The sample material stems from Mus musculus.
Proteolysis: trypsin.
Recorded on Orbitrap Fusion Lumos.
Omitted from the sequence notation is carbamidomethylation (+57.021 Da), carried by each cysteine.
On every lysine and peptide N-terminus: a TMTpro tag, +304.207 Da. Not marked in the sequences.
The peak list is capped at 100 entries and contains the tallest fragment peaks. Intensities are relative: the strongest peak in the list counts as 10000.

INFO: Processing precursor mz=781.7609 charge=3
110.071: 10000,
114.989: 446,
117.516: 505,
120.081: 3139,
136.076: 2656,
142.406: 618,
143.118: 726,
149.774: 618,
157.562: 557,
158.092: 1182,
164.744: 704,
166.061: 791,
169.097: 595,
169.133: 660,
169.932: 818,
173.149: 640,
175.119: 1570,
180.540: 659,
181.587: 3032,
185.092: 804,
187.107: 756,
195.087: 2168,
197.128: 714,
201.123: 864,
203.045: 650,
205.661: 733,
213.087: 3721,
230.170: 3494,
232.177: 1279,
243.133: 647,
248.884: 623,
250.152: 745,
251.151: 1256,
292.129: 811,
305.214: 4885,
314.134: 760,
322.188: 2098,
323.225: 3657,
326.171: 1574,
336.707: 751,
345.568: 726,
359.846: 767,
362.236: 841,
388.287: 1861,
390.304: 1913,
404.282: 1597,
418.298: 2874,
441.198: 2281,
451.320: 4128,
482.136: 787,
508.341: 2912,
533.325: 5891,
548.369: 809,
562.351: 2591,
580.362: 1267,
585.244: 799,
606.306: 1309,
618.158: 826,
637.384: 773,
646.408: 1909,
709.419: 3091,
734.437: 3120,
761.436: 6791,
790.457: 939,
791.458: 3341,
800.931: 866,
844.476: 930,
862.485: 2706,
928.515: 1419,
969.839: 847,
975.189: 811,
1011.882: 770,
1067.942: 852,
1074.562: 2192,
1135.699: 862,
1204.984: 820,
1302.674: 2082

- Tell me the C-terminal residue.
  Lysine, symbol K.

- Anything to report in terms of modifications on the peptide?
  No reportable modification.

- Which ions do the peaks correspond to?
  {"y1 +K": 451.320, "y2 +G": 508.341, "y3 +E": 637.384, "y4 +P": 734.437, "y5 +G": 791.458, "y6 +H": 928.515, "b1 +L": 418.298, "b2 +D": 533.325, "b3 +I": 646.408, "b4 +D": 761.436, "b5 +T": 862.485, "b7 +PD": 1074.562, "b9 +ID": 1302.674, "b5-H2O": 844.476, "a1": 390.304, "PD-CO internal": 185.092, "HG internal": 195.087, "PD internal": 213.087, "IH internal": 251.151, "DTP internal": 314.134, "PDI internal": 326.171, "PDID internal": 441.198, "immonium H": 110.071, "cleaved tag": 305.214}

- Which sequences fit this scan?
  LDIDTPDIDIHGPEGK
Match probability: 99%

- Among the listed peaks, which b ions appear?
  b1, b2, b3, b4, b5, b7 and b9.

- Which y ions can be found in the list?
  y1, y2, y3, y4, y5 and y6.

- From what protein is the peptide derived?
  AHNAK nucleoprotein (Ahnak, E9Q616), residues 4338 to 4353.

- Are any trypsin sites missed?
  Missed cleavages: none.